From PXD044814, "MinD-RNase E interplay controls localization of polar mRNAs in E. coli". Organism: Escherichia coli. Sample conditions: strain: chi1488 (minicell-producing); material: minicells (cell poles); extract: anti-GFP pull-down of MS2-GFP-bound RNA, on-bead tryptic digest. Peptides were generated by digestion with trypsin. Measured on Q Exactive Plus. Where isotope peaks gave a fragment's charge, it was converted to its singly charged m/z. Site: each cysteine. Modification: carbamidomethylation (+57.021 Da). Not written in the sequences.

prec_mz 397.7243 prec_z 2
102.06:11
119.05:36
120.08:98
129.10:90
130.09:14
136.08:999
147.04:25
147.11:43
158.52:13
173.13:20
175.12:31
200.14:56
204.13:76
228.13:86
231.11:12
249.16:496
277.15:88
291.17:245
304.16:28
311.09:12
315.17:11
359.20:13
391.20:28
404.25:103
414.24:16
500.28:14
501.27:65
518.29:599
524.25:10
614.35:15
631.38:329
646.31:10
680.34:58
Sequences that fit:
1. YLNLSGK: very strong, 99%
Mods: none
Molecular formula: C36H59N9O11
Theoretical neutral mass: 793.4334 Da
Explained intensity: 89%
Backbone bonds with an ion: 6 of 6
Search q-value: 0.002
Protein: Outer membrane protein YfaZ (yfaZ, P76471)
Peak labels: 136.08 [Imm-Y], 518.29 [y5], 249.16 [a2], 631.38 [y6], 291.17 [y3], 404.25 [y4], 129.10 [y1-H2O], 277.15 [b2], 228.13 [int LN], 204.13 [y2], 501.27 [y5-NH3], 200.14 [int LN-CO], 147.11 [y1], 391.20 [b3], 614.35 [y6-NH3], 500.28 [y5-H2O], 130.09 [y1-NH3], 315.17 [int NLS]